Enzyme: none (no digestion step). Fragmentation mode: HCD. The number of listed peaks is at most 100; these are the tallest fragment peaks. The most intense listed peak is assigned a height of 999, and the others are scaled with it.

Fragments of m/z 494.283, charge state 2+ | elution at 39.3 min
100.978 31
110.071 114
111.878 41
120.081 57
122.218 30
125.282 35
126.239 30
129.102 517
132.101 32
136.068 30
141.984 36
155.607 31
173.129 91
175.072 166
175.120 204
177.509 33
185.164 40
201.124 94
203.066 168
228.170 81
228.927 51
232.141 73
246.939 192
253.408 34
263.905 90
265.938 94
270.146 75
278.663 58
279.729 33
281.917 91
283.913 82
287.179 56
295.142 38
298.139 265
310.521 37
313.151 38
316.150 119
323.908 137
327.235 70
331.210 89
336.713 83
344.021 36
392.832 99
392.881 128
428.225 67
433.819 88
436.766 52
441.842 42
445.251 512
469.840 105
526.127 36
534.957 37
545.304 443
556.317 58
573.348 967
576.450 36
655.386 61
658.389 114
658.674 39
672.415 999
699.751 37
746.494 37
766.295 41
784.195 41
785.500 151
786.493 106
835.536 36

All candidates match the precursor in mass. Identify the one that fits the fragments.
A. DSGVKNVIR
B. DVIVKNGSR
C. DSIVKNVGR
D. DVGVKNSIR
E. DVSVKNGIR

DSIVKNVGR, option C.

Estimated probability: 99%
Fragment matches: y1 175.120, y2 232.141, y3 331.210, y4 445.251, y5 573.348, y5++ 287.179, y6 672.415, y6++ 336.713, y7 785.500, y8++ 436.766, b2 203.066, b3 316.150, y4-NH3 428.225, y5-NH3 556.317, y5-NH3++ 278.663, y6-NH3 655.386, b3-H2O 298.139, a2 175.072, int SI-CO 173.129, int SI 201.124, int VK 228.170